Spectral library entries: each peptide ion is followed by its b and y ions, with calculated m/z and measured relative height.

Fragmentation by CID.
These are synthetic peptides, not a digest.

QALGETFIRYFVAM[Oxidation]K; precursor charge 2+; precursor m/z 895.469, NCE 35
294.148 ... 0.128 (y2)
313.187 ... 0.058 (b3)
365.185 ... 0.329 (y3)
370.208 ... 0.013 (b4)
464.254 ... 0.184 (y4)
499.251 ... 0.085 (b5)
508.780 ... 0.014 (b9(2+))
522.289 ... 0.018 (y8(2+))
590.311 ... 0.021 (b10(2+))
595.823 ... 0.036 (y9(2+))
600.299 ... 0.042 (b6)
611.322 ... 0.113 (y5)
646.347 ... 0.150 (y10(2+))
663.846 ... 0.089 (b11(2+))
710.868 ... 0.146 (y11(2+))
713.380 ... 0.099 (b12(2+))
739.379 ... 0.341 (y12(2+))
747.367 ... 0.061 (b7)
748.898 ... 0.211 (b13(2+))
774.385 ... 0.204 (y6)
795.921 ... 0.548 (y13(2+))
822.416 ... 0.402 (b14(2+))
831.440 ... 0.321 (y14(2+))
860.451 ... 0.158 (b8)
930.487 ... 0.446 (y7)
1016.552 ... 0.203 (b9)
1043.571 ... 0.246 (y8)
1179.616 ... 0.232 (b10)
1190.639 ... 0.210 (y9)
1291.687 ... 0.478 (y10)
1326.684 ... 0.448 (b11)
1420.729 ... 0.056 (y11)
1425.753 ... 1.000 (b12)
1477.751 ... 0.287 (y12)
1496.790 ... 0.579 (b13)
1590.835 ... 0.073 (y13)
1643.825 ... 0.098 (b14)
1661.872 ... 0.042 (y14)

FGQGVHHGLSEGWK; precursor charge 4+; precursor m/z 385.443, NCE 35
147.113 ... 0.099 (y1)
167.100 ... 0.002 (y2(2+))
195.610 ... 0.054 (y3(2+))
205.097 ... 0.053 (b2)
260.132 ... 0.016 (y4(2+))
274.133 ... 0.033 (b8(3+))
303.648 ... 0.487 (y5(2+))
305.156 ... 0.009 (y8(3+))
311.828 ... 0.233 (b9(3+))
313.656 ... 0.011 (b6(2+))
333.156 ... 0.063 (b3)
333.192 ... 0.063 (y2)
340.839 ... 0.475 (b10(3+))
350.842 ... 0.023 (y9(3+))
360.190 ... 0.010 (y6(2+))
388.701 ... 0.001 (y7(2+))
390.177 ... 0.427 (b4)
390.214 ... 0.427 (y3)
402.860 ... 0.076 (b12(3+))
402.872 ... 0.076 (y11(3+))
410.696 ... 0.334 (b8(2+))
445.558 ... 0.115 (y12(3+))
457.230 ... 0.016 (y8(2+))
464.565 ... 0.993 (y13(3+))
464.886 ... 0.993 (b13(3+))
467.238 ... 1.000 (b9(2+))
489.246 ... 0.006 (b5)
510.754 ... 0.238 (b10(2+))
519.256 ... 0.312 (y4)
525.759 ... 0.173 (y9(2+))
575.275 ... 0.070 (b11(2+))
575.294 ... 0.070 (y10(2+))
603.786 ... 0.187 (b12(2+))
603.804 ... 0.187 (y11(2+))
606.288 ... 0.391 (y5)
626.305 ... 0.012 (b6)
696.344 ... 0.002 (y13(2+))
719.372 ... 0.002 (y6)
763.363 ... 0.001 (b7)
776.394 ... 0.002 (y7)
820.385 ... 0.008 (b8)
913.453 ... 0.001 (y8)
933.469 ... 0.001 (b9)

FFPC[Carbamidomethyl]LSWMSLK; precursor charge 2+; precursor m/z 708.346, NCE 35
260.197 ... 0.004 (y2)
295.144 ... 0.040 (b2)
332.678 ... 0.002 (y5(2+))
347.229 ... 0.005 (y3)
376.194 ... 0.001 (y6(2+))
392.197 ... 0.002 (b3)
478.269 ... 0.011 (y4)
552.228 ... 0.007 (b4)
561.278 ... 1.000 (y9(2+))
664.349 ... 0.021 (y5)
665.312 ... 0.034 (b5)
751.381 ... 0.029 (y6)
752.344 ... 0.018 (b6)
864.465 ... 0.021 (y7)
1024.495 ... 0.006 (y8)
1069.463 ... 0.013 (b8)
1121.548 ... 0.226 (y9)
1156.495 ... 0.002 (b9)
1268.617 ... 0.004 (y10)
1269.579 ... 0.008 (b10)

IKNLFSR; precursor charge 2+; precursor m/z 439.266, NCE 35
175.119 ... 0.016 (y1)
235.160 ... 0.001 (b4(2+))
242.186 ... 0.149 (b2)
262.151 ... 0.026 (y2)
318.677 ... 0.001 (y5(2+))
352.211 ... 0.001 (b6(2+))
356.229 ... 0.059 (b3)
382.724 ... 0.278 (y6(2+))
409.219 ... 0.118 (y3)
469.313 ... 0.027 (b4)
522.303 ... 0.131 (y4)
616.382 ... 0.012 (b5)
636.346 ... 1.000 (y5)
703.414 ... 0.009 (b6)
764.441 ... 0.031 (y6)

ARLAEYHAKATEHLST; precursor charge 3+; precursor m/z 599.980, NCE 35
171.118 ... 0.016 (b3(2+))
207.098 ... 0.034 (y2)
228.146 ... 0.030 (b2)
229.124 ... 0.007 (y4(2+))
271.158 ... 0.009 (b5(2+))
320.182 ... 0.039 (y3)
341.230 ... 0.014 (b3)
344.169 ... 0.007 (y6(2+))
352.690 ... 0.007 (b6(2+))
379.688 ... 0.010 (y7(2+))
412.267 ... 0.057 (b4)
421.219 ... 0.692 (b7(2+))
443.735 ... 0.057 (y8(2+))
456.738 ... 0.654 (b8(2+))
457.241 ... 0.654 (y4)
479.254 ... 0.123 (y9(2+))
520.785 ... 0.374 (b9(2+))
541.309 ... 1.000 (b5)
547.783 ... 0.279 (y10(2+))
556.304 ... 0.213 (b10(2+))
586.283 ... 0.102 (y5)
629.315 ... 0.580 (y11(2+))
671.349 ... 0.354 (b12(2+))
687.331 ... 0.059 (y6)
693.836 ... 0.009 (y12(2+))
704.373 ... 0.332 (b6)
729.355 ... 0.114 (y13(2+))
739.879 ... 0.929 (b13(2+))
758.368 ... 0.168 (y7)
785.897 ... 0.058 (y14(2+))
796.421 ... 0.840 (b14(2+))
839.937 ... 0.071 (b15(2+))
841.432 ... 0.163 (b7)
863.947 ... 0.011 (y15(2+))
886.463 ... 0.134 (y8)
912.469 ... 0.126 (b8)
957.500 ... 0.135 (y9)
1040.564 ... 0.006 (b9)
1094.559 ... 0.006 (y10)
1111.601 ... 0.001 (b10)
1212.648 ... 0.003 (b11)
1341.691 ... 0.005 (b12)

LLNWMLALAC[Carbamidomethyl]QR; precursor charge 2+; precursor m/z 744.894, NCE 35
227.175 ... 0.062 (b2)
303.178 ... 0.155 (y2)
341.218 ... 0.093 (b3)
359.687 ... 0.070 (y6(2+))
416.229 ... 0.049 (y7(2+))
463.208 ... 0.849 (y3)
527.298 ... 0.418 (b4)
534.245 ... 1.000 (y4)
647.329 ... 0.504 (y5)
658.338 ... 0.280 (b5)
688.352 ... 0.152 (y11(2+))
718.366 ... 0.707 (y6)
771.422 ... 0.163 (b6)
831.451 ... 0.522 (y7)
842.459 ... 0.241 (b7)
955.543 ... 0.374 (b8)
962.491 ... 0.288 (y8)
1026.580 ... 0.439 (b9)
1148.570 ... 0.066 (y9)
1186.611 ... 0.050 (b10)
1262.613 ... 0.062 (y10)
1314.670 ... 0.114 (b11)
1375.697 ... 0.011 (y11)

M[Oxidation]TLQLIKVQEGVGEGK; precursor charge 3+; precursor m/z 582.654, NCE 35
167.092 ... 0.004 (y3(2+))
204.134 ... 0.076 (y2)
245.137 ... 0.026 (y5(2+))
249.090 ... 0.172 (b2)
333.177 ... 0.017 (y3)
338.169 ... 0.042 (y7(2+))
362.174 ... 0.120 (b3)
390.198 ... 0.132 (y4)
402.198 ... 0.042 (y8(2+))
422.752 ... 0.011 (b7(2+))
451.733 ... 0.071 (y9(2+))
472.286 ... 0.114 (b8(2+))
489.267 ... 0.105 (y5)
490.233 ... 0.115 (b4)
515.780 ... 0.500 (y10(2+))
536.315 ... 0.152 (b9(2+))
546.288 ... 0.501 (y6)
572.322 ... 0.425 (y11(2+))
603.317 ... 0.102 (b5)
628.864 ... 0.669 (y12(2+))
629.347 ... 0.669 (b11(2+))
675.331 ... 0.166 (y7)
692.893 ... 1.000 (y13(2+))
707.392 ... 0.047 (b13(2+))
716.401 ... 0.225 (b6)
749.435 ... 0.813 (y14(2+))
771.913 ... 0.100 (b14(2+))
799.959 ... 0.084 (y15(2+))
800.424 ... 0.044 (b15(2+))
803.389 ... 0.137 (y8)
844.496 ... 0.047 (b7)
902.458 ... 0.087 (y9)
943.565 ... 0.047 (b8)
1030.553 ... 0.009 (y10)
1071.623 ... 0.011 (b9)
1143.637 ... 0.003 (y11)
1200.666 ... 0.010 (b10)
1256.721 ... 0.002 (y12)
1356.755 ... 0.002 (b12)

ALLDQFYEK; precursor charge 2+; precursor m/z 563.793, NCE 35
185.128 ... 0.200 (b2)
276.155 ... 0.055 (y2)
298.213 ... 0.116 (b3)
357.676 ... 0.014 (y5(2+))
413.239 ... 0.070 (b4)
415.190 ... 0.003 (y6(2+))
439.219 ... 0.127 (y3)
471.732 ... 0.787 (y7(2+))
528.274 ... 0.094 (y8(2+))
541.298 ... 0.061 (b5)
586.287 ... 0.136 (y4)
688.366 ... 0.065 (b6)
714.346 ... 0.179 (y5)
829.373 ... 0.625 (y6)
851.430 ... 0.055 (b7)
942.457 ... 1.000 (y7)
980.472 ... 0.090 (b8)
1055.541 ... 0.006 (y8)